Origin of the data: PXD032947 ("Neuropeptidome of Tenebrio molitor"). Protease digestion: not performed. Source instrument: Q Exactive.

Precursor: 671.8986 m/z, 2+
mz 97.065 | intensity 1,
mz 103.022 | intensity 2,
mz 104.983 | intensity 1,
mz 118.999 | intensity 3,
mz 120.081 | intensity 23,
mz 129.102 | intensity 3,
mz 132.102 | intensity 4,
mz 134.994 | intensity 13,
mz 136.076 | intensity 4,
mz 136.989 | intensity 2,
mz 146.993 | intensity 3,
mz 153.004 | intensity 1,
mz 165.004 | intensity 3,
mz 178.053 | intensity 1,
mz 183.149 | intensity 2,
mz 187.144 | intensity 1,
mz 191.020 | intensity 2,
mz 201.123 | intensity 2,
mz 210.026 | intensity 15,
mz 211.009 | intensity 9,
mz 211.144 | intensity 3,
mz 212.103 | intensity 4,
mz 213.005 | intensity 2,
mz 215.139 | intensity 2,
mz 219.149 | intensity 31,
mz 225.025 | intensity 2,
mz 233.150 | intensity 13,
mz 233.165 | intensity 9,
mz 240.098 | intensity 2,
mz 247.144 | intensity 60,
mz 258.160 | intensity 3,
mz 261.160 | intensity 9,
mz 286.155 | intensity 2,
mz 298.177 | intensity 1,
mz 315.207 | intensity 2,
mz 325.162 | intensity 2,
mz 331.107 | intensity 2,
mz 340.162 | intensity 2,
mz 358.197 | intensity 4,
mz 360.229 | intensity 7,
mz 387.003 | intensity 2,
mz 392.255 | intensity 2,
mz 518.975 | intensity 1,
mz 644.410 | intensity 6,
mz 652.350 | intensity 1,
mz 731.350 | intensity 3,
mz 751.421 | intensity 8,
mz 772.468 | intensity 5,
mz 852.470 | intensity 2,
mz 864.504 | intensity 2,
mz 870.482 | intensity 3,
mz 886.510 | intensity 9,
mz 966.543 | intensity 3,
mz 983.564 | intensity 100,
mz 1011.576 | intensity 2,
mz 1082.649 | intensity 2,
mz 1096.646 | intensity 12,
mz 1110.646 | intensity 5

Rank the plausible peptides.
  VFLPNQGRVVTL, firm

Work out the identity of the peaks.
132.10 [y1] | 233.15 [y2] | 644.41 [y6] | 772.47 [y7] | 886.51 [y8] | 983.56 [y9] | 1096.65 [y10] | 247.14 [b2] | 360.23 [b3] | 1011.58 [b9] | 1110.65 [b10] | 215.14 [y2-H2O] | 966.54 [y9-NH3] | 219.15 [a2] | 1082.65 [a10] | 183.15 [internal-LP-CO] | 201.12 [internal-VT] | 211.14 [internal-LP] | 212.10 [internal-PN] | 233.17 [internal-FL-CO] | 261.16 [internal-FL] | 340.16 [internal-PNQ] | 652.35 [internal-PNQGRV] | 120.08 [immonium F]